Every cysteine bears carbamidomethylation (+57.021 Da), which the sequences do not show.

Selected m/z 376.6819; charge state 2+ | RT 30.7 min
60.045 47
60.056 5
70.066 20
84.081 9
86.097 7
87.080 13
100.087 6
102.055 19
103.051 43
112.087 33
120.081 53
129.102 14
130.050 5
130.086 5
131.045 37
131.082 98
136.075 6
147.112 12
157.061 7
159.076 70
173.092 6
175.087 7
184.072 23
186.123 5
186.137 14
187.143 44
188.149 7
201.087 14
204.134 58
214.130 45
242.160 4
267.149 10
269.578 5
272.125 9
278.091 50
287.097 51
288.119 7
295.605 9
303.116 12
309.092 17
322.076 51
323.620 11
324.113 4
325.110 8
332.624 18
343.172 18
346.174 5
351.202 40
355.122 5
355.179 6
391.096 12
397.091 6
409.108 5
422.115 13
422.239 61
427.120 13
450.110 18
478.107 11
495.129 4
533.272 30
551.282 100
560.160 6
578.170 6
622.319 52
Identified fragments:
ion	m/z
y1	147.112
y2	204.134
y3	351.202
y4	422.239
y5	551.282
y6	622.319
b1	131.045
y1-18	129.102
y1-17	130.086
y2-18	186.123
y5-18	533.272
b2-18	184.072
a1	103.051
internal AEA	272.125
Imm-S	60.045
Imm-K-17	84.081
Imm-E	102.055
Imm-F	120.081
Top hit: [Carbamyl]-SAEAFGK 90%
Calculated mass: 751.3501 Da
Error: -1.1 ppm
Bond coverage: 6 of 6
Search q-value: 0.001
Organism: Homo sapiens
Precursor neutral mass: 751.349 Da
Order not fixed by the main ion series: none

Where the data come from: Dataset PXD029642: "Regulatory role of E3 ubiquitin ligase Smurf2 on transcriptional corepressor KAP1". Sample from Homo sapiens. Sample details: strain: HEK293T; material: cells; genotype: FLAG-KAP1 overexpression. Enzyme: trypsin. The peptide ions were fragmented by HCD; the mass spectrometer was Q Exactive.